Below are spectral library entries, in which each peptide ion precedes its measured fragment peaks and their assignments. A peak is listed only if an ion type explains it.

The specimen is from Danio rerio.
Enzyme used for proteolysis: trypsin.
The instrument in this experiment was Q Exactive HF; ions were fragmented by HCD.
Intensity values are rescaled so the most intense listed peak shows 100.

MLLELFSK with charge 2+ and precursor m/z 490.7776
217.137=100 (a2)
736.425=73 (y6)
849.510=21 (y7)
245.132=20 (b2)
623.340=20 (y5)
356.219=19 (int(LLE))
381.214=17 (y3)
234.145=14 (y2)
494.299=14 (y4)
243.135=13 (int(LE))
Chance of being right: 99%

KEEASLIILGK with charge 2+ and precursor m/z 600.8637
204.134=100 (y2)
1072.628=62 (y10)
317.219=61 (y3)
943.586=55 (y9)
771.425=42 (b7)
147.113=41 (y1)
173.129=40 (int(SL-28))
592.356=40 (precursor-17(2+))
884.512=39 (b8)
658.340=32 (b6)
186.124=26 (y2-18)
201.124=25 (int(SL))
430.302=24 (y4)
743.502=21 (y7)
814.538=19 (y8)
Chance of being right: 99%

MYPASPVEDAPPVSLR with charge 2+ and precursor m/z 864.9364
1179.634=100 (y11)
717.884=83 (y14(2+))
668.412=66 (y6)
256.129=53 (int(PAS))
267.116=39 (a2)
739.446=39 (y7)
169.098=30 (int(PA))
1266.669=27 (y12)
983.520=27 (y9)
633.840=22 (y12(2+))
854.484=21 (y8)
1434.766=18 (y14)
590.320=17 (y11(2+))
238.119=17 (int(PAS-18))
295.111=15 (b2)
141.103=12 (int(PA-28))
413.203=9 (int(SPVE))
375.237=8 (y3)
Chance of being right: 99%

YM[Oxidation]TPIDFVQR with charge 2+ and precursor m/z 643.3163
874.480=100 (y7)
975.532=60 (y8)
311.106=45 (b2)
479.261=27 (y8-18(2+))
549.311=26 (y4)
664.338=25 (y5)
412.154=17 (b3)
348.155=15 (b3-64)
247.107=11 (b2-64)
175.118=10 (y1)
394.148=10 (b3-18)
Chance of being right: 99%